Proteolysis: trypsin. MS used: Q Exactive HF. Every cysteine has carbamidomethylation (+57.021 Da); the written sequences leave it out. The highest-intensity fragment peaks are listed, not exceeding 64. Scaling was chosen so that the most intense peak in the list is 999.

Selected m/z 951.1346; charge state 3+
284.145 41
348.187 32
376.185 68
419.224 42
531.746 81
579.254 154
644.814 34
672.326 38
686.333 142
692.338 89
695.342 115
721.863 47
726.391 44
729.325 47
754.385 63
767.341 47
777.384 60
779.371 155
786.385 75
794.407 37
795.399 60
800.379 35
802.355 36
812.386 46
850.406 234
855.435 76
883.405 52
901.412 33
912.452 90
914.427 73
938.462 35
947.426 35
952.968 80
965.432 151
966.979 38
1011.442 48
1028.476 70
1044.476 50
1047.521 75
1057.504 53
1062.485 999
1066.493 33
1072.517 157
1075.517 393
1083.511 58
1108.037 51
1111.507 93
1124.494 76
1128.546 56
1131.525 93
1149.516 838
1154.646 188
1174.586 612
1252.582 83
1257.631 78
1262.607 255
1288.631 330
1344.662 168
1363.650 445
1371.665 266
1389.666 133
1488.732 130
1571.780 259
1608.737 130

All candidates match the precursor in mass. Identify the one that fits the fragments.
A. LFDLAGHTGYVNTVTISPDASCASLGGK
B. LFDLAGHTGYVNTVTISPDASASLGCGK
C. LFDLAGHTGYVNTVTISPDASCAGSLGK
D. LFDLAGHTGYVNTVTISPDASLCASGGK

D, that is, LFDLAGHTGYVNTVTISPDASLCASGGK. Match counts for b and y ions: 21 for A, 21 for B, 21 for C and 24 for D.

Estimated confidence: very strong, 99%
Peak annotations:
- 1062.485: y11
- 1149.516: y12
- 1174.586: b11
- 1363.650: y14
- 1075.517: b10
- 1288.631: b12
- 1371.665: b13-H2O
- 1571.780: b15-H2O
- 1262.607: y13
- 850.406: y9
- 779.371: y8
- 579.254: y6
- 965.432: y10
- 686.333: b13-H2O++
- 1389.666: b13
- 1488.732: b14
- 695.342: b13++
- 912.452: b9
- 692.338: y7
- 531.746: y11++
- 855.435: b8
- 1047.521: a10
- 376.185: b3
- 754.385: b7
- 795.399: b15++
- 1057.504: b10-H2O
- 1044.476: y11-H2O
- 726.391: a7
- 419.224: y5
- 947.426: y10-H2O
- 644.814: b12++
- 348.187: y4